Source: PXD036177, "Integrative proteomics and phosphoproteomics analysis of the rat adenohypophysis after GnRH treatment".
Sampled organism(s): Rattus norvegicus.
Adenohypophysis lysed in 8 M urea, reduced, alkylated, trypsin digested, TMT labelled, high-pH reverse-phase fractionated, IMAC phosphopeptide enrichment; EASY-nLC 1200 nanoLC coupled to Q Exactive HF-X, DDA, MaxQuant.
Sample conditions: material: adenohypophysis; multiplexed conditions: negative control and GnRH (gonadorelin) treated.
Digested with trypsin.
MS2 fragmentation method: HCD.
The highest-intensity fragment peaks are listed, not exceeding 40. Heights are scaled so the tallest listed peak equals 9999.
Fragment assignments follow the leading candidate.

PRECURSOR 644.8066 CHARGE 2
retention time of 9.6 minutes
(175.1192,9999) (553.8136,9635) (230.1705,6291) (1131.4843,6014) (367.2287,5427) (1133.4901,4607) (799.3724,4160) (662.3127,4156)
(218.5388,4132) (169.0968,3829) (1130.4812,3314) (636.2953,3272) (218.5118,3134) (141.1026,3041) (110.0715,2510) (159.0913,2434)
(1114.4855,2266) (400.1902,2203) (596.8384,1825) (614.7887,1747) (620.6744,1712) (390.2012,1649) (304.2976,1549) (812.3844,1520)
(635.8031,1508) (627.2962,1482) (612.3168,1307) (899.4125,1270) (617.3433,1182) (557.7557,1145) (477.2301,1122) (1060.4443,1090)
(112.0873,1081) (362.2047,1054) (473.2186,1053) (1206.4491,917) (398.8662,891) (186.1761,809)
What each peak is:
  175.1192 y1
  230.1705 whole tag
  799.3724 b5
  662.3127 b4
  636.2953 precursor-NH3++
  110.0715 immonium H
  159.0913 immonium W
  1114.4855 b7
  400.1902 b5++
  390.2012 b1
  812.3844 y6
  635.8031 precursor-H2O++
  627.2962 y4
  899.4125 y7
  557.7557 b7++
  477.2301 b2
  112.0873 immonium R-NH3
  362.2047 a1
  473.2186 y3-NH3
Candidate: [+229.1629]-C[+57.0215]SGQHWER [probable]
Calculated monoisotopic mass: 1287.5981 Da | Precursor mass error: +0.4 ppm | Share of listed intensity explained: 47% | Bond coverage: 5 of 7 | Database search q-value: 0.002 | From protein: Stromal cell-derived factor 2-like 1 (Sdf2l1, D4A9Y0) | Location: 148-155